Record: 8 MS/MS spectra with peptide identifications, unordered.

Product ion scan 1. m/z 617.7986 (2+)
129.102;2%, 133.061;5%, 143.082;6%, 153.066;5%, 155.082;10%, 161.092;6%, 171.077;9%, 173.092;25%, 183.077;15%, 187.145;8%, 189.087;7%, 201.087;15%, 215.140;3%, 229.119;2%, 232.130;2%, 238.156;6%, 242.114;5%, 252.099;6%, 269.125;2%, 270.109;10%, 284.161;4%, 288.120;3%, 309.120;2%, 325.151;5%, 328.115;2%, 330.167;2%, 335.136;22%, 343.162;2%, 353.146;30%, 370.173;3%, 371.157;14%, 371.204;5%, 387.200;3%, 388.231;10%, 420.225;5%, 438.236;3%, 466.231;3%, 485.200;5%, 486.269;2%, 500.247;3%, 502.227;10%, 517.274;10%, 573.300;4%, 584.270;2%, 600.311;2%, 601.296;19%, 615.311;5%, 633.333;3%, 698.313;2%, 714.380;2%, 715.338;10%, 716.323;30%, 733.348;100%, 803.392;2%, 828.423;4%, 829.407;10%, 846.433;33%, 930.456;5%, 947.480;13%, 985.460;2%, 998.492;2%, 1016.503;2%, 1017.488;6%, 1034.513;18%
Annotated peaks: 133.06 -> y1 +N; 232.13 -> y2 +V; 388.23 -> y3 +R; 517.27 -> y4 +E; 733.35 -> y6 +DT; 846.43 -> y7 +I; 947.48 -> y8 +T; 1034.51 -> y9 +S; 201.09 -> b2 +EA; 288.12 -> b3 +S; 371.20 -> y3-NH3; 500.25 -> y4-NH3; 600.31 -> y5-H2O; 601.30 -> y5-NH3; 715.34 -> y6-H2O; 716.32 -> y6-NH3; 828.42 -> y7-H2O; 829.41 -> y7-NH3; 930.46 -> y8-NH3; 1016.50 -> y9-H2O; 1017.49 -> y9-NH3; 183.08 -> b2-H2O; 270.11 -> b3-H2O; 371.16 -> b4-H2O; 985.46 -> b9-H2O; 173.09 -> a2; 161.09 -> int(ST-CO); 171.08 -> int(ST-H2O); 187.15 -> int(TI-CO); 189.09 -> int(ST); 215.14 -> int(TI); 229.12 -> int(ID); 330.17 -> int(TID); 387.20 -> int(TER); 486.27 -> int(TERV); 502.23 -> int(DTER)
Best match: EASTIDTERVN
Est. probability: 0.99
Formula: C49H83N15O22 | Monoisotopic mass: 1233.5837 Da | Intensity explained: 73%

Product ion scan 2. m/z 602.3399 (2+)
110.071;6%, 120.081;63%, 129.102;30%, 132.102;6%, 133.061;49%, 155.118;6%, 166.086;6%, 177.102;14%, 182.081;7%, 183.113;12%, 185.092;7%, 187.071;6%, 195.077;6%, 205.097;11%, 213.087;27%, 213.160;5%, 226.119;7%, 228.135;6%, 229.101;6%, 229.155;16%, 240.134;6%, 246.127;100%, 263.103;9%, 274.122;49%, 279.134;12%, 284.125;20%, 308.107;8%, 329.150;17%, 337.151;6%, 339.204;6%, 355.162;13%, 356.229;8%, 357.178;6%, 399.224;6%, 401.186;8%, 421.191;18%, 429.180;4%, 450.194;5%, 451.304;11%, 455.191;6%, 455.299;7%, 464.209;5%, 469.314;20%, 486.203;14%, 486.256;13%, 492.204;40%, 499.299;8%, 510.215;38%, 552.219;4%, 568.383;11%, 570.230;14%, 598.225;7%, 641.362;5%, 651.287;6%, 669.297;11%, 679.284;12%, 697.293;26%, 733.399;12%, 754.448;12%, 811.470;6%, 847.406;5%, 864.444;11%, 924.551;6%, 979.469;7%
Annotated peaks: 133.06 -> y1 +N; 337.15 -> y3 +GF; 228.14 -> b2 +LN; 356.23 -> b3 +K; 469.31 -> b4 +I; 568.38 -> b5 +V; 754.45 -> b7 +GE; 924.55 -> b9 +IG; 263.10 -> y2-NH3; 339.20 -> b3-NH3; 451.30 -> b4-H2O; 357.18 -> int(GEIG); 399.22 -> int(IVGE); 455.30 -> int(NKIV); 120.08 -> immonium F
Best match: LNKIVGEIGFN
Est. probability: 0.99
Formula: C55H90N14O16 | Monoisotopic mass: 1202.6659 Da | Intensity explained: 25%

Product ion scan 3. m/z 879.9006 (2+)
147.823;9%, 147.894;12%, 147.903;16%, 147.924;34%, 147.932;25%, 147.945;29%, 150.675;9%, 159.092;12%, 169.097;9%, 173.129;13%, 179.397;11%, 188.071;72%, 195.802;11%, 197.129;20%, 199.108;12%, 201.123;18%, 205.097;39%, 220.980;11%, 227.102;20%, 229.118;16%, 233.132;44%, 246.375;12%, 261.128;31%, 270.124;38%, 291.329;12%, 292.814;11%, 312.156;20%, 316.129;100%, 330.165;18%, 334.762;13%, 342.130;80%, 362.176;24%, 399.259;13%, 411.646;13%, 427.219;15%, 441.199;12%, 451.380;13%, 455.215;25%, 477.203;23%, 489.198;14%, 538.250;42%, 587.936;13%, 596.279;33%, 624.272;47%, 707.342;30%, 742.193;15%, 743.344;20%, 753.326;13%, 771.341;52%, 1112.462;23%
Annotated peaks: 205.10 -> y1 +W; 261.13 -> b2 +M[+15.9949]I; 362.18 -> b3 +T; 477.20 -> b4 +D; 624.27 -> b5 +F; 771.34 -> b6 +F; 1112.46 -> b9 +PED; 316.13 -> y2-H2O; 197.13 -> b2-CH4SO; 707.34 -> b6-CH4SO; 753.33 -> b6-H2O; 233.13 -> a2; 596.28 -> a5; 743.34 -> a6; 312.16 -> int(ITD-H2O); 330.17 -> int(ITD); 342.13 -> int(PED); 455.22 -> int(PEDI); 489.20 -> int(FPED); 159.09 -> immonium W
Best match: M[+15.9949]ITDFFPEDITVEW
Est. probability: 0.99
Formula: C82H115N15O26S | Monoisotopic mass: 1757.7858 Da | Intensity explained: 55%

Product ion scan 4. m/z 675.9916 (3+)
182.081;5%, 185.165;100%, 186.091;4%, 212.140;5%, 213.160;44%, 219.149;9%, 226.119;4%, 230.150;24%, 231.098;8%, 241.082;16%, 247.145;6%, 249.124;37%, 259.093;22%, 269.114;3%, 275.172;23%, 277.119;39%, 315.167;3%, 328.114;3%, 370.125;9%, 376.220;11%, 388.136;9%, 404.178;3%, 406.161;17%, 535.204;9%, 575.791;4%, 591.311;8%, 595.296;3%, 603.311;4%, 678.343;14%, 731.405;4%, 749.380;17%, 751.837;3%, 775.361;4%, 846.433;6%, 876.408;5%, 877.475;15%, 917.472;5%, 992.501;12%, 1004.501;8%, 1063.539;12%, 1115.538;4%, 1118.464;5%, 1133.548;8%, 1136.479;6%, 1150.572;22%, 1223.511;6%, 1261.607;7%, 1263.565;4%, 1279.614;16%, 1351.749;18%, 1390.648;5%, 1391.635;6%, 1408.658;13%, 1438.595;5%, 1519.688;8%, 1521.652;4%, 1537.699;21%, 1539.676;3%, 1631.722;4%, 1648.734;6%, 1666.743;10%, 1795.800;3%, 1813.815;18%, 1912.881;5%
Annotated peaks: 275.17 -> y2 +KQ; 376.22 -> y3 +T; 591.31 -> y5 +SQ; 678.34 -> y6 +S; 749.38 -> y7 +A; 877.48 -> y8 +K; 992.50 -> y9 +D; 1063.54 -> y10 +A; 1150.57 -> y11 +S; 575.79 -> y11^2; 1279.61 -> y12 +E; 1408.66 -> y13 +E; 1537.70 -> y14 +E; 1666.74 -> y15 +E; 1813.82 -> y16 +F; 1912.88 -> y17 +V; 213.16 -> b2 +IV; 876.41 -> b7; 1133.55 -> y11-NH3; 1261.61 -> y12-H2O; 1390.65 -> y13-H2O; 1391.64 -> y13-NH3; 1519.69 -> y14-H2O; 1648.73 -> y15-H2O; 1795.80 -> y16-H2O; 185.17 -> a2; 212.14 -> int(TK-H2O); 219.15 -> int(VF-CO); 230.15 -> int(TK); 231.10 -> int(EE-CO); 241.08 -> int(EE-H2O); 247.15 -> int(VF); 249.12 -> int(FE-CO); 259.09 -> int(EE); 277.12 -> int(FE); 315.17 -> int(ADK); 370.13 -> int(EEE-H2O); 388.14 -> int(EEE); 404.18 -> int(SSQT); 406.16 -> int(FEE); 535.20 -> int(FEEE)
Best match: IVFEEEESADKASSQTKQ
Est. probability: 0.99
Formula: C85H136N22O35 | Monoisotopic mass: 2024.9538 Da | Intensity explained: 85%

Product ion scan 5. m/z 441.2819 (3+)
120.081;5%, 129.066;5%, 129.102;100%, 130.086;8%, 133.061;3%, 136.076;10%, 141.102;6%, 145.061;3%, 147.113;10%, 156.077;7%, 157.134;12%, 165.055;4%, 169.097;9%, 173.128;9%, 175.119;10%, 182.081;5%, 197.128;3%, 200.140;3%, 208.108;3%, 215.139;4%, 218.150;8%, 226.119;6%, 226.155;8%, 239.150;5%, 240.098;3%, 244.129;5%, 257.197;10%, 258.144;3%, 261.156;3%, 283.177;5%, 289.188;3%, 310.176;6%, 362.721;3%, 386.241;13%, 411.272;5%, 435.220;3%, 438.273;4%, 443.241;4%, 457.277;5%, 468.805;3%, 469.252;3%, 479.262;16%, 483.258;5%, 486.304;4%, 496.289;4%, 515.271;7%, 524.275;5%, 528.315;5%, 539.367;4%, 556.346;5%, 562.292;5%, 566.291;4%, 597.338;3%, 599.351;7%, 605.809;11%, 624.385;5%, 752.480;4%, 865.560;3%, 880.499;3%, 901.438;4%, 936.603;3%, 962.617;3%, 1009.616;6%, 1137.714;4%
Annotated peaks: 147.11 -> y1 +K; 218.15 -> y2 +A; 289.19 -> y3 +A; 386.24 -> y4 +P; 457.28 -> y5 +A; 528.32 -> y6 +A; 599.35 -> y7 +A; 1009.62 -> y11; 1137.71 -> y12 +K; 865.56 -> b9; 936.60 -> b10 +A; 468.81 -> b10^2; 129.10 -> y1-H2O; 130.09 -> y1-NH3; 200.14 -> y2-H2O; 157.13 -> a2
Best match: ALKKGPKAAAPAAK
Est. probability: 0.99
Formula: C60H108N18O15 | Monoisotopic mass: 1320.8242 Da | Intensity explained: 43%

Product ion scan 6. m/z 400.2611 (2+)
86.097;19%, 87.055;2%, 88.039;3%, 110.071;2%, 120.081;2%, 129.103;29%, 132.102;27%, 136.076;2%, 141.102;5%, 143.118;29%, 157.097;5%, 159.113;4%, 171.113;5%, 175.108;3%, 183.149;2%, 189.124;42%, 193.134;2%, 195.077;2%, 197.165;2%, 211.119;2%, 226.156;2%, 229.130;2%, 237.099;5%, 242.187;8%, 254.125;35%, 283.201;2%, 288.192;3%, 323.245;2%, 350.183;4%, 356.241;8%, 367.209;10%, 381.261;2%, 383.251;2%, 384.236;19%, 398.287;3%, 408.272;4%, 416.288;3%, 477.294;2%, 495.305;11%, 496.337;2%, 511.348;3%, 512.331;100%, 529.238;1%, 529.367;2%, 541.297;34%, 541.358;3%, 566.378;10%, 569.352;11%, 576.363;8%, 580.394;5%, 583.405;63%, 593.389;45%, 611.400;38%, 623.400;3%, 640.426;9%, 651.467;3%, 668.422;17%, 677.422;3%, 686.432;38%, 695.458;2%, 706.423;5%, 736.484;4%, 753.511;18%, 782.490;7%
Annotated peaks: 132.10 -> y1 +L; 189.12 -> y2 +G; 288.19 -> y3 +V; 416.29 -> y4 +K; 529.37 -> y5 +L; 384.24 -> b3 +NRL; 512.33 -> b4 +K; 611.40 -> b5 +V; 668.42 -> b6 +G; 171.11 -> y2-H2O; 254.13 -> b2-NH3; 367.21 -> b3-NH3; 495.31 -> b4-NH3; 593.39 -> b5-H2O; 87.06 -> a1; 356.24 -> a3; 583.41 -> a5; 640.43 -> a6; 129.10 -> int(VG-CO); 157.10 -> int(VG); 242.19 -> int(LK); 398.29 -> int(RLK); 86.10 -> immonium L/I
Best match: NRLKVGL
Est. probability: 0.99
Formula: C35H66N12O9 | Monoisotopic mass: 798.5076 Da | Intensity explained: 67%

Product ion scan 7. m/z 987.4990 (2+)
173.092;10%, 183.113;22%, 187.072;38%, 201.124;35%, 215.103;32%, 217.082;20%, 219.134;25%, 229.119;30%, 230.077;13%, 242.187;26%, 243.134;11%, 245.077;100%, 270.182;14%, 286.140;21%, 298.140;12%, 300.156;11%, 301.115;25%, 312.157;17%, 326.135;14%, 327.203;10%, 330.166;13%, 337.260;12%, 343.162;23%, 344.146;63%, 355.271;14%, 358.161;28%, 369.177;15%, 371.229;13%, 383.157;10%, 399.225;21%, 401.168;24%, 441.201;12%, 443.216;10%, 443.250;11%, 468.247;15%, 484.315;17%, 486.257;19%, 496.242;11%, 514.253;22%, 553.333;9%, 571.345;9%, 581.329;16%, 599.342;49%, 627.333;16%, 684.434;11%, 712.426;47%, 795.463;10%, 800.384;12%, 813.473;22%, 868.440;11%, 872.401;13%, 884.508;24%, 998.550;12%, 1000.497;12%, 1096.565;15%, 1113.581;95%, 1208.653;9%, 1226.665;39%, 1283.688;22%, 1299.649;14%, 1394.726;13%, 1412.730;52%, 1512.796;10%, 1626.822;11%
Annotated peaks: 219.13 -> y2 +VT; 242.19 -> b2 +IK; 355.27 -> b3 +I; 484.32 -> b4 +E; 599.34 -> b5 +D; 712.43 -> b6 +I; 813.47 -> b7 +T; 884.51 -> b8 +A; 998.55 -> b9 +N; 1113.58 -> b10 +D; 1226.67 -> b11 +L; 1283.69 -> b12 +G; 1412.73 -> b13 +E; 1626.82 -> b15 +VD; 201.12 -> y2-H2O; 330.17 -> y3-H2O; 337.26 -> b3-H2O; 581.33 -> b5-H2O; 795.46 -> b7-H2O; 1208.65 -> b11-H2O; 1394.73 -> b13-H2O; 571.35 -> a5; 684.43 -> a6; 173.09 -> int(TA); 187.07 -> int(GE); 215.10 -> int(VD); 217.08 -> int(ED-CO); 229.12 -> int(DI); 230.08 -> int(ND); 243.13 -> int(IE); 245.08 -> int(ED); 286.14 -> int(DLG); 300.16 -> int(LGE); 301.12 -> int(AND); 326.14 -> int(EVD-H2O); 343.16 -> int(NDL); 344.15 -> int(EVD); 358.16 -> int(IED); 371.23 -> int(KIE); 399.23 -> int(LGEV); 401.17 -> int(GEVD); 443.22 -> int(VDEV); 486.26 -> int(KIED)
Best match: IKIEDITANDLGEVDEVT
Est. probability: 0.99
Formula: C84H140N20O34 | Monoisotopic mass: 1972.9841 Da | Intensity explained: 80%

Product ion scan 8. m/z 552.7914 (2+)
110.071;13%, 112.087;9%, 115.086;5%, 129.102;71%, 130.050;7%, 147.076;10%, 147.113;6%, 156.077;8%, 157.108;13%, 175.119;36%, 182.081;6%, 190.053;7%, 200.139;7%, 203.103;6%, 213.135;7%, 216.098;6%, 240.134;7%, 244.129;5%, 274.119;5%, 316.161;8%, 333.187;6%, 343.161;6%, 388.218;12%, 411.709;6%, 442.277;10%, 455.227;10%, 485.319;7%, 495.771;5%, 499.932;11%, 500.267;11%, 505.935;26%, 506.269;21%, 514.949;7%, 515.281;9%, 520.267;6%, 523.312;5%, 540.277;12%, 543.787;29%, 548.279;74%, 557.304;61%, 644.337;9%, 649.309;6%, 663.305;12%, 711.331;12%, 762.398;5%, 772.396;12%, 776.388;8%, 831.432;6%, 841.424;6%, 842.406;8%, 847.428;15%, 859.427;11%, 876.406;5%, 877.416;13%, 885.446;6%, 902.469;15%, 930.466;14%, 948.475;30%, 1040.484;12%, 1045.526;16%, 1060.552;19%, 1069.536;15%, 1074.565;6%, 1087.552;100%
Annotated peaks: 175.12 -> y1 +R; 333.19 -> y3 +SA; 548.28 -> y5 +SQ; 663.31 -> y6 +D; 776.39 -> y7 +L; 847.43 -> y8 +A; 948.48 -> y9 +T; 442.28 -> b4; 557.30 -> b5 +D; 644.34 -> b6 +S; 772.40 -> b7 +Q; 859.43 -> b8 +S; 930.47 -> b9 +A; 157.11 -> y1-H2O; 316.16 -> y3-NH3; 540.28 -> b5-NH3; 841.42 -> b8-H2O; 842.41 -> b8-NH3; 831.43 -> a8; 902.47 -> a9; 543.79 -> precursor-H2O^2; 112.09 -> immonium R-NH3
Best match: RTALDSQSAR
Est. probability: 0.99
Formula: C43H77N17O17 | Monoisotopic mass: 1103.5683 Da | Intensity explained: 43%

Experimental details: The sample originates from Caenorhabditis elegans. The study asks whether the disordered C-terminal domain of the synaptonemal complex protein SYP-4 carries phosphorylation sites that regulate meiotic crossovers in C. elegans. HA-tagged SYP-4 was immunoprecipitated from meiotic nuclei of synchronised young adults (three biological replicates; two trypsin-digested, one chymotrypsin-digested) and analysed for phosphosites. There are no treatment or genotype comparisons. Proteins were cut into peptides with chymotrypsin.